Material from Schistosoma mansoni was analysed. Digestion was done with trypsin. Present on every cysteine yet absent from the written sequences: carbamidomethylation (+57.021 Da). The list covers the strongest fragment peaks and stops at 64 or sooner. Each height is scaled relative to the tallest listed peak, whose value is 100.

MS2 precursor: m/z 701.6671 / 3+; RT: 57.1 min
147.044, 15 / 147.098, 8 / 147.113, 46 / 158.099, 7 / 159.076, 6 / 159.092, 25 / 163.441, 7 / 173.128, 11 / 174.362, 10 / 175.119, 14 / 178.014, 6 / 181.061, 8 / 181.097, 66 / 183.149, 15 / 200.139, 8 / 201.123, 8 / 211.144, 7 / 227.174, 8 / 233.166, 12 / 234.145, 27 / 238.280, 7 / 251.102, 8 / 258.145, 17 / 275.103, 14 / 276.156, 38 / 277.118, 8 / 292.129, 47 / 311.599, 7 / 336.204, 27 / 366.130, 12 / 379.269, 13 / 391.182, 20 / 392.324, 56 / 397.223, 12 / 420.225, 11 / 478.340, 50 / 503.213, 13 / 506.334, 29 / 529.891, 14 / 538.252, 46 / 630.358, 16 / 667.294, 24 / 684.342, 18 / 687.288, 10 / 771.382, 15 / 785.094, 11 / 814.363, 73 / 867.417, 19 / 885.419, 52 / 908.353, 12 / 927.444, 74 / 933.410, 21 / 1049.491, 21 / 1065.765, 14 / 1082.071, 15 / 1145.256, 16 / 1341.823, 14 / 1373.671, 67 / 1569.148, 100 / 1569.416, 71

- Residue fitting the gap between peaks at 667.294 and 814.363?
  That is a gap of 147.069, so it matches phenylalanine (F) (residue mass 147.068).

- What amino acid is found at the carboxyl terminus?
  Lysine [K].

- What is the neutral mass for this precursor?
  2101.979 Da [(m/z − 1.00728) × 3].

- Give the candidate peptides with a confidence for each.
  * VVHNSFSNYQLFEFDEK (99%)

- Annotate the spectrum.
  147.11 -> y1, 258.15 -> y2-H2O, 276.16 -> y2, 336.20 -> b3, 391.18 -> y3, 538.25 -> y4, 667.29 -> y5, 684.34 -> b6, 771.38 -> b7, 814.36 -> y6, 867.42 -> b8-H2O, 885.42 -> b8, 927.44 -> y7

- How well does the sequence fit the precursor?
  The theoretical m/z is 701.6654, which gives an error of +2.4 ppm.

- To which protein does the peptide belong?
  Ubiquitin carboxyl-terminal hydrolase (G4V7F4), residues 134 to 150.